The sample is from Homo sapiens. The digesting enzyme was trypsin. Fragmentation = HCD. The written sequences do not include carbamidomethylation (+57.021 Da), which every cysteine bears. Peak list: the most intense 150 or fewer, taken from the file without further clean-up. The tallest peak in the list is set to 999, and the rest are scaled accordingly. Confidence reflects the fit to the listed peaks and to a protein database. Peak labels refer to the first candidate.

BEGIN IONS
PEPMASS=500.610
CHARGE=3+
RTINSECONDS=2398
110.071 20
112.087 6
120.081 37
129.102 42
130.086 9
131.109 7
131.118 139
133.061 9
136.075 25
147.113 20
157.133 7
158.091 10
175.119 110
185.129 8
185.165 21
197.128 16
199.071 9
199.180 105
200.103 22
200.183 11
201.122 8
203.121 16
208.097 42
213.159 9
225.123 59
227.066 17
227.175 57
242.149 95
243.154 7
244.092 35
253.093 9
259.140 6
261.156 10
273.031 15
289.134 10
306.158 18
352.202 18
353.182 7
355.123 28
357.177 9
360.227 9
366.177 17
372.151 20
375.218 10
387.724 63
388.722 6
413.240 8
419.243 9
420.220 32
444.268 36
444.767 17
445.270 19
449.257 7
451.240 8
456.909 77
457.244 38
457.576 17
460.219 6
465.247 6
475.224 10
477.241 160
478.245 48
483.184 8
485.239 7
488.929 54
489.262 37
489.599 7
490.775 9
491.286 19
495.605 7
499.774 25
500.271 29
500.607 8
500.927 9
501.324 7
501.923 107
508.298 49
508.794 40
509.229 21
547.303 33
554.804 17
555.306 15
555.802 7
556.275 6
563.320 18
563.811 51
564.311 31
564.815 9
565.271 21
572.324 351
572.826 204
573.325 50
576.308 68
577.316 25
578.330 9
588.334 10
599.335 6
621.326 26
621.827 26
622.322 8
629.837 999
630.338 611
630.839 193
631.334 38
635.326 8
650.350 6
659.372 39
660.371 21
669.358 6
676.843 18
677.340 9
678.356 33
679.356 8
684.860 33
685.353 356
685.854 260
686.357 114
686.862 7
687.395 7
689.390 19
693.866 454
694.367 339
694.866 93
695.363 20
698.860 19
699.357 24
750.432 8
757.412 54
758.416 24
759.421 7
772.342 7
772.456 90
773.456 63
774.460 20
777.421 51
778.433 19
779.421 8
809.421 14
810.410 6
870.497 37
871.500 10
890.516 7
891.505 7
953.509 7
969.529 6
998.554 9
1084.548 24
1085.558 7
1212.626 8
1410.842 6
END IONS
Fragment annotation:
175.119	y1 +R
306.158	y2 +M
419.243	y3 +L
547.303	y4 +Q
352.202	y5++ +R
387.724	y6++ +A
444.268	y7++ +L
508.298	y8++ +Q
572.324	y9++ +Q
629.837	y10++ +D
693.866	y11++ +Q
242.149	b2 +LQ
357.177	b3 +D
485.239	b4 +Q
953.509	b8
158.091	y1-NH3
289.134	y2-NH3
757.412	y6-NH3
870.497	y7-NH3
998.554	y8-NH3
563.811	y9-NH3++
621.326	y10-NH3++
684.860	y11-H2O++
685.353	y11-NH3++
225.123	b2-NH3
457.244	a4
500.607	precursor+++
157.133	internal LA-CO
185.129	internal LA
244.092	internal QD
372.151	internal QDQ
112.087	imm(R-NH3)
243.154	b2 isotope
444.767	y7++ isotope
564.311	y9-NH3++ isotope
564.815	y9-NH3++ 2nd isotope
572.826	y9++ isotope
573.325	y9++ 2nd isotope
621.827	y10-NH3++ isotope
630.338	y10++ isotope
630.839	y10++ 2nd isotope
631.334	y10++ 3rd isotope
685.854	y11-NH3++ isotope
686.357	y11-NH3++ 2nd isotope
686.862	y11-NH3++ 3rd isotope
694.367	y11++ isotope
694.866	y11++ 2nd isotope
695.363	y11++ 3rd isotope
758.416	y6-NH3 isotope
759.421	y6-NH3 2nd isotope
871.500	y7-NH3 isotope
Suggested sequence: LQDQQLARQLMR (very strong, 99%)
Mods: none; Molecular formula: C62H110N22O19S; Share of listed intensity explained: 69%; Protein: Protein FAM167A (FAM167A, Q96KS9); Position in protein: 132-143; Protein's organism: Homo sapiens; Order not fixed by the main ion series: none